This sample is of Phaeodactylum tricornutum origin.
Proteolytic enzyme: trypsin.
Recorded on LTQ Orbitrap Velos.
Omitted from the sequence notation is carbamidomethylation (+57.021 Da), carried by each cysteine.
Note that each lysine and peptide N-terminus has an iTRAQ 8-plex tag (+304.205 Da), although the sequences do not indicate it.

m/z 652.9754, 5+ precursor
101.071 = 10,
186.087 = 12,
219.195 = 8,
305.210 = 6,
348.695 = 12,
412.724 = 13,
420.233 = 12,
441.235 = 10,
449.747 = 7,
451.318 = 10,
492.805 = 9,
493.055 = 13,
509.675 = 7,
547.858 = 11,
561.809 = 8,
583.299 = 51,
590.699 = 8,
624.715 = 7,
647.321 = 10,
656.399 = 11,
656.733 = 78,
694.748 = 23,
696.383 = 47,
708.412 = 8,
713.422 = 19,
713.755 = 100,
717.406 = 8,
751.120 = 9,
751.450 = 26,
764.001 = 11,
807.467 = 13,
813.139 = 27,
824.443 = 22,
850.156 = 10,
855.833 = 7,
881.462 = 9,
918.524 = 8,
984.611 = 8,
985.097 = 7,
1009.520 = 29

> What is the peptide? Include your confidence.
DYLQGQIGNPTGADKPNKK (99%)

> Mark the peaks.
{"immonium Q": 101.071, "internal QG": 186.087, "whole tag": 305.210, "b1": 420.233, "y1": 451.318, "y5+++": 509.675, "y4++": 547.858, "b2": 583.299, "y8+++": 590.699, "y10+++": 656.733, "y11+++": 694.748, "b3": 696.383, "y12+++": 713.755, "y13+++": 751.450, "y5++": 764.001, "y15+++": 813.139, "b4": 824.443, "y16+++": 855.833, "b5": 881.462, "y10++": 984.611, "b6": 1009.520}

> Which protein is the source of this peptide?
fructose-bisphosphate aldolase (Fba3, B7G4R3), residues 307 to 325.

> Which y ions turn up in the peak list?
y1, y4, y5, y8, y10, y11, y12, y13, y15 and y16.